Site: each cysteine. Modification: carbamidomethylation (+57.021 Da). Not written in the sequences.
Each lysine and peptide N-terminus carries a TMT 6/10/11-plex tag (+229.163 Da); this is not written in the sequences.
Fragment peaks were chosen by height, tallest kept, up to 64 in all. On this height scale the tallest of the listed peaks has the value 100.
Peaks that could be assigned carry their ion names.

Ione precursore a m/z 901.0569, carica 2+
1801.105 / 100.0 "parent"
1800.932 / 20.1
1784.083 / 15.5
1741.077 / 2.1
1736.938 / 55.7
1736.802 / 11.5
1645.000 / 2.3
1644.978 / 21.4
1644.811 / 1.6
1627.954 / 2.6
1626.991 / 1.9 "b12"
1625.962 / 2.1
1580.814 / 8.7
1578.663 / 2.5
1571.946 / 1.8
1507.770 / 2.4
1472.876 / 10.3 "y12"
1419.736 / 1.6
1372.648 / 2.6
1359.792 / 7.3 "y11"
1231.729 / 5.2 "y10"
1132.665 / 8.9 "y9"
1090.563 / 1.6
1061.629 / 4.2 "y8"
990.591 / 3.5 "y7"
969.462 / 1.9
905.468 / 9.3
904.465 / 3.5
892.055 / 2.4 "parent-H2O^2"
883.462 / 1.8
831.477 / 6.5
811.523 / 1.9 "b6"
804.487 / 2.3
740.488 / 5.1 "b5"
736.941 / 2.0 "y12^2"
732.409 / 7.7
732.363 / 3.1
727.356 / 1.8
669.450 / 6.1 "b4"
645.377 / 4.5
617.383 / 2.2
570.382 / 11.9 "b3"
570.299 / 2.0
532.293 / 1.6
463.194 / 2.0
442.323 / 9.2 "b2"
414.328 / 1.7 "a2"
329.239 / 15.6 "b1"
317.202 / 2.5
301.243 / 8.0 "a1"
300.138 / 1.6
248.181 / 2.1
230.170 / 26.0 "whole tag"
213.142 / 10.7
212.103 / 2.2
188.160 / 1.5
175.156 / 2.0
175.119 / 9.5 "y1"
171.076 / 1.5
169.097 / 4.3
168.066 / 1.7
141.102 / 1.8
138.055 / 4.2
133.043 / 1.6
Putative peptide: VIQVAAGSSNLKR - near certain
Molecular formula: C73[13C]8H143N21[15N]2O22; Monoisotopic mass: 1800.0987 Da; Precursor mass error: +0.3 ppm; Bond coverage: 7 of 12; Protein match: Aldehyde dehydrogenase, mitochondrial (ALDH2, P05091); Organism: Homo sapiens; Neutral mass: 1800.099 Da

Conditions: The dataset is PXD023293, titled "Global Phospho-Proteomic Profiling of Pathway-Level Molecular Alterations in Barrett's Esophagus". Species of origin: Homo sapiens. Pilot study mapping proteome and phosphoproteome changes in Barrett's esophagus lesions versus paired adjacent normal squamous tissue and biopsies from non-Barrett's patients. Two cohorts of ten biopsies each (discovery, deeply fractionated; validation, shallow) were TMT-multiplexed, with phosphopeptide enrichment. Experimental condition: material: esophageal biopsy; multiplexed: Barrett's esophagus, paired adjacent normal and non-Barrett's control biopsies. The proteins had been digested by trypsin. The mass spectrometer was Q Exactive HF-X. Fragments with a clear isotope pattern were recalculated as singly charged ions.